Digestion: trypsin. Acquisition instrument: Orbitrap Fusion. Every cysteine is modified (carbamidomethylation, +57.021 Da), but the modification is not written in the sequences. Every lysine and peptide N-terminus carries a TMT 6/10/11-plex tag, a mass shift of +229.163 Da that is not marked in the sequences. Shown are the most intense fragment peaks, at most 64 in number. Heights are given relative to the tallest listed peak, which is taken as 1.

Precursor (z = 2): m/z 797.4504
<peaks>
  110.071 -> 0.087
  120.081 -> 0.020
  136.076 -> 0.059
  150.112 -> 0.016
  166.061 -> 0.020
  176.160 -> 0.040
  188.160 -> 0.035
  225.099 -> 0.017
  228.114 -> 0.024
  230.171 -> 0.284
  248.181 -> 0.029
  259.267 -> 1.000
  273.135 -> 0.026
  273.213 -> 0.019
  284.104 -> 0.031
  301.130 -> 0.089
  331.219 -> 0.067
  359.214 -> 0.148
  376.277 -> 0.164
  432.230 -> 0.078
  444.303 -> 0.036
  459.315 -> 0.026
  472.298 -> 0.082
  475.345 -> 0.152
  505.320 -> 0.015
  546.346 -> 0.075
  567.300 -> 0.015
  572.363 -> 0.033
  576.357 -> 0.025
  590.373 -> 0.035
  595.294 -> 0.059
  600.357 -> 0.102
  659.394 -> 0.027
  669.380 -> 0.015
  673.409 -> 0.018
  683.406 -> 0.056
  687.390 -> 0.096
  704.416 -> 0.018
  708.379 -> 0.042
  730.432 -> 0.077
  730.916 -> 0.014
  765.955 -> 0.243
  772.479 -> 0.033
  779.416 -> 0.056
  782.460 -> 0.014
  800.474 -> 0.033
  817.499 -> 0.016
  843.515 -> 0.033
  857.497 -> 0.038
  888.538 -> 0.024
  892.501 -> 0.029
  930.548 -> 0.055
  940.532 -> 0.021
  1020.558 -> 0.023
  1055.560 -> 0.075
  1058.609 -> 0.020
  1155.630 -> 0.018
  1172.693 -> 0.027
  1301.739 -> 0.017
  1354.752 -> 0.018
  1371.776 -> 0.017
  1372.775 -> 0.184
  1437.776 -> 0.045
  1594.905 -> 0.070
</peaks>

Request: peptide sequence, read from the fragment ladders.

The precursor at m/z 797.4504 with charge 2+ has a neutral mass of 1592.886 Da.

We read the y series from the C-terminus, starting from water plus a proton (19.018):
y1 376.277: +357.259 = K(+229.16)
y2 475.345: +99.068 = V
y3 590.373: +115.028 = D
Step from the final y ion to the whole peptide (MH+): 1003.52 = a stretch of undetermined residues

b ions in order from the N-terminus, measured from a proton (1.007):
b1 359.214: +358.207 = E with the terminal +229.16
b2 472.298: +113.084 = L/I
b3 600.357: +128.059 = Q
b4 687.390: +87.033 = S
b5 800.474: +113.084 = L/I
b6 857.497: +57.023 = G

Between the cleavages of b 857.497 and y 590.373, by the precursor mass: 147.03 = M(+15.99)

Sequence matched: ELQSLGM(ox)DVK (theoretical mass 1592.885 Da). The ladders do not distinguish L from I.

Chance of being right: 99%
Identified fragments: {"whole tag": 230.17, "y1": 376.28, "y2": 475.35, "b1": 359.21, "b3": 600.36, "b4": 687.39, "b2": 472.30, "y5-CH4SO": 730.43, "b8-CH4SO": 1055.56, "a1": 331.22, "y7-CH4SO": 930.55, "b6": 857.50, "a2": 444.30, "y3": 590.37, "b5": 800.47, "y6-CH4SO": 843.52, "a5": 772.48, "a3": 572.36, "a4": 659.39, "b7-CH4SO": 940.53, "y8-CH4SO": 1058.61, "y4-CH4SO": 673.41, "b4-H2O": 669.38, "b5-H2O": 782.46}